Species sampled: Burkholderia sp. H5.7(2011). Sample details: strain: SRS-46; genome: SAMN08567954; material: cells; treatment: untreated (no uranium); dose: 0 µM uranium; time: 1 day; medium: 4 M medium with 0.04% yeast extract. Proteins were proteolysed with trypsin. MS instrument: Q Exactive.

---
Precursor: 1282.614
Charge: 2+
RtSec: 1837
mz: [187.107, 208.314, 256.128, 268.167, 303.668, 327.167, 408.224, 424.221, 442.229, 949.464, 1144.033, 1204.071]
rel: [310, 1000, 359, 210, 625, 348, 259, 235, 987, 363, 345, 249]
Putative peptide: SSPAVGGDASSGGTGAEVKPGNAPAPASPA
Chance of being right: 0.60
Matched peaks: {"y_2": 187.107, "y_3-H2O": 256.128, "internal PAV": 268.167, "y_4-H2O": 327.167, "b_5-H2O": 424.221, "b_5": 442.229, "y_11": 949.464}